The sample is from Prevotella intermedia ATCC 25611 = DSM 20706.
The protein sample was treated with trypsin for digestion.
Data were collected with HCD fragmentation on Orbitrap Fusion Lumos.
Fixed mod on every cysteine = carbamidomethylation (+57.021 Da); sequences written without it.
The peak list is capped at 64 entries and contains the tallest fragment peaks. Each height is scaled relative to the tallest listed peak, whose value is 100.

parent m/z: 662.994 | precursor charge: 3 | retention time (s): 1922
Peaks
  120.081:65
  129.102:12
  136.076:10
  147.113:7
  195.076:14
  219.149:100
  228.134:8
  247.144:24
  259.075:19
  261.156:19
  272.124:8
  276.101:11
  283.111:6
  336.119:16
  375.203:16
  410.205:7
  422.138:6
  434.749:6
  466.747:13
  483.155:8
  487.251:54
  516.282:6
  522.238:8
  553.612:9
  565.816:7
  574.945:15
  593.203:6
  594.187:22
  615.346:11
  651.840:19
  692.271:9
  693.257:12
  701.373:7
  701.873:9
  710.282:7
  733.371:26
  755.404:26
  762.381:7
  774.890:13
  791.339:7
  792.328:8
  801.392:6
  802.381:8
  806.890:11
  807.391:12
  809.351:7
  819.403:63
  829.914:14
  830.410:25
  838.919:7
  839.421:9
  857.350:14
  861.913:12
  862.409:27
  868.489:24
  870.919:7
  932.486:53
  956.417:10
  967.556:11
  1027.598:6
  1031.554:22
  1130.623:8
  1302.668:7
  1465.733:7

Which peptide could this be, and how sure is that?
  FVQM[+15.9949]YGDVVLGM[+15.9949]KPENK | 0.99

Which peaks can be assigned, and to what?
120.081 -> imm(F) | 129.102 -> y1-18 | 136.076 -> imm(Y) | 147.113 -> y1 | 219.149 -> a2 | 228.134 -> internal VQ | 247.144 -> b2 | 261.156 -> y2 | 272.124 -> internal GDV | 276.101 -> internal QM[+15.9949] | 336.119 -> internal YGD | 375.203 -> b3 | 410.205 -> y7^2 | 434.749 -> y8-64^2 | 466.747 -> y8^2 | 483.155 -> internal M[+15.9949]YGD | 487.251 -> y4 | 516.282 -> y9^2 | 522.238 -> b4 | 565.816 -> y10^2 | 615.346 -> y5 | 651.840 -> y12^2 | 701.373 -> y13-64^2 | 701.873 -> y13-64^2 M+1 | 733.371 -> y13^2 | 755.404 -> y7-64 | 762.381 -> y6 | 774.890 -> y14-64^2 | 801.392 -> y7-18 | 802.381 -> y7-17 | 806.890 -> y14^2 | 807.391 -> y14^2 M+1 | 819.403 -> y7 | 838.919 -> y15-64^2 | 839.421 -> y15-64^2 M+1 | 857.350 -> b7 | 861.913 -> y15-18^2 | 862.409 -> y15-17^2 | 868.489 -> y8-64 | 870.919 -> y15^2 | 932.486 -> y8 | 956.417 -> b8 | 967.556 -> y9-64 | 1031.554 -> y9 | 1130.623 -> y10 | 1302.668 -> y12 | 1465.733 -> y13

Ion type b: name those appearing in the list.
b2, b3, b4, b7 and b8.

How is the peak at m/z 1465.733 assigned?
The ion at m/z 1465.733 is y13, corresponding to the last 13 residues (YGDVVLGMKPENK), charge 1+.